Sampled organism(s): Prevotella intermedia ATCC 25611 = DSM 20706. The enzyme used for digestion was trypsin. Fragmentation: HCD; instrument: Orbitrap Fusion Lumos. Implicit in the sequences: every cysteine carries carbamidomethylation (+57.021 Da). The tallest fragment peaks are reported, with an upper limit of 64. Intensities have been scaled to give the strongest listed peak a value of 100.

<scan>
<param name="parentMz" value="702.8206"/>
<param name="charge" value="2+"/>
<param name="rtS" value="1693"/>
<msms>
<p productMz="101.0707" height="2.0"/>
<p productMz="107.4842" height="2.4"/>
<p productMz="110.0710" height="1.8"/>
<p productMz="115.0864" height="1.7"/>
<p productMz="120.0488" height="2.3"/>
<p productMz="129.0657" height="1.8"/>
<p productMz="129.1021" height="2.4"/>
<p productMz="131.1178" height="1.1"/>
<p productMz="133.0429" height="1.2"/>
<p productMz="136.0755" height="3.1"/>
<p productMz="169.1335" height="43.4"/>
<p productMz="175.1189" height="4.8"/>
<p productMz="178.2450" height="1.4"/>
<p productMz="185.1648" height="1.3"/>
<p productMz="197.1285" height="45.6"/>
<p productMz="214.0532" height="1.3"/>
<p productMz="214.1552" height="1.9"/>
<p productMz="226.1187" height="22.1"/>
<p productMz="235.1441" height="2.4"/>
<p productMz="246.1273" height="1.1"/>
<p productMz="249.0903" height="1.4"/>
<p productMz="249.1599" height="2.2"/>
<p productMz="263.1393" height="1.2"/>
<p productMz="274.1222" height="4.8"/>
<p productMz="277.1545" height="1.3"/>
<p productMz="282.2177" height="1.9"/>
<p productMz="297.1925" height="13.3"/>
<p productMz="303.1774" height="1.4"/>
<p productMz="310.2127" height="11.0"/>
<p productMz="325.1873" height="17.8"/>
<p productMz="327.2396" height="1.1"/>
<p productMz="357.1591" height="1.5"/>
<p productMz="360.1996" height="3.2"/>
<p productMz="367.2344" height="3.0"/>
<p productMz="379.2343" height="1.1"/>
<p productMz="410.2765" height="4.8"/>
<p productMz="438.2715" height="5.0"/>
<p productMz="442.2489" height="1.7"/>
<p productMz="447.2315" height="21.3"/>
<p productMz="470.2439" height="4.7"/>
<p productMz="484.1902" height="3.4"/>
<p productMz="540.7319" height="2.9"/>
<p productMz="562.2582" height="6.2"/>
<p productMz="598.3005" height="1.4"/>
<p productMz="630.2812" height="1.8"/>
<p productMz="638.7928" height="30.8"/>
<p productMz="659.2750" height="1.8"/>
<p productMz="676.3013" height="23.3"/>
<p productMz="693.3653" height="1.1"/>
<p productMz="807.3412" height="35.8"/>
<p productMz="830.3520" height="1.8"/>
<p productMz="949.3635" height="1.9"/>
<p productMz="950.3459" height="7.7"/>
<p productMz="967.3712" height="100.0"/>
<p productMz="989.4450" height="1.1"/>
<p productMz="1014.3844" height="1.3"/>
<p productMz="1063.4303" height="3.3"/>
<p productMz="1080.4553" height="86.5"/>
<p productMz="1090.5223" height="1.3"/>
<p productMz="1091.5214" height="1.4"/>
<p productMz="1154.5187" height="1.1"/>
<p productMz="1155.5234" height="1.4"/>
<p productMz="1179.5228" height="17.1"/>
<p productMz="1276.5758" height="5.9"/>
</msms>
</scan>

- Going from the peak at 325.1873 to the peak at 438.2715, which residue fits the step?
  That is a gap of 113.0842, so it matches leucine or isoleucine (L/I) (residue mass 113.0841).

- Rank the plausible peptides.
  GAPVICMNDSGGAR
Confidence: secure

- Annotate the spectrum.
  175.1189  y_1
303.1774  y_3
360.1996  y_4
447.2315  y_5
562.2582  y_6
676.3013  y_7
807.3412  y_8
967.3712  y_9
484.1902  y_9²⁺
1080.4553  y_10
540.7319  y_10²⁺
1179.5228  y_11
1276.5758  y_12
638.7928  y_12²⁺
129.0657  b_2
226.1187  b_3
325.1873  b_4
438.2715  b_5
598.3005  b_6
659.2750  y_7-NH3
949.3635  y_9-H2O
950.3459  y_9-NH3
1063.4303  y_10-NH3
630.2812  y_12-NH3²⁺
101.0707  a_2
297.1925  a_4
410.2765  a_5
169.1335  internal PV-CO
197.1285  internal PV
246.1273  internal IC-CO
274.1222  internal IC
310.2127  internal PVI
470.2439  internal PVIC
133.0429  imm(C(cam))

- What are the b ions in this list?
  b2, b3, b4, b5 and b6.

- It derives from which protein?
  Propionyl-CoA carboxylase beta chain (CTM62_01615, A0A2D3L4R1), residues 122 to 135; it is shared, with other genes numbering 6.

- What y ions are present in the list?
  y1, y3, y4, y5, y6, y7, y8, y9, y10, y11 and y12.

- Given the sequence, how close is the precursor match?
  Using the theoretical m/z of 702.8216, one obtains an error of -1.4 ppm.